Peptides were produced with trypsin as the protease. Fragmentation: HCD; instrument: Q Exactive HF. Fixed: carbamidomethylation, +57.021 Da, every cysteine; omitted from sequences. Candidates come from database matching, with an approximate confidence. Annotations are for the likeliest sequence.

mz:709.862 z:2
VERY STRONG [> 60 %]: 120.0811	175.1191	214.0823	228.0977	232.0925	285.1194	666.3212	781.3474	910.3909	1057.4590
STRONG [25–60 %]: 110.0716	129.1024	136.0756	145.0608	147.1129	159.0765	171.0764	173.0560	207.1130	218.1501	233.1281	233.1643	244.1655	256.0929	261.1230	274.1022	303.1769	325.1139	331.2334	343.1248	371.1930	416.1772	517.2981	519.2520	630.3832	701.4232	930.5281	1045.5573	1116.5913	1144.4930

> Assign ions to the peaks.
y1 +K = 147.11, y2 +A = 218.15, y3 +I = 331.23, y5 +AD = 517.30, y6 +I = 630.38, y7 +A = 701.42, y9 +TQ = 930.53, y10 +D = 1045.56, y11 +A = 1116.59, b2 +SG = 145.06, b3 +S = 232.09, y1-H2O = 129.10, b3-H2O = 214.08, b4-H2O = 285.12, internal AIAD = 371.19, internal ADTQ = 416.18

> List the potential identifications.
SGSAADTQAIADIAK
Confidence in the match: firm
Probable co-eluting peptide: DGTSFEDFSEQR, charge 2, m/z 709.30; its peaks: b2 = 173.06, y1 = 175.12, b3 = 274.10, y2 = 303.18, y4 = 519.25, y5 = 666.32, y6 = 781.35, y7 = 910.39, y8 = 1057.46, y9 = 1144.49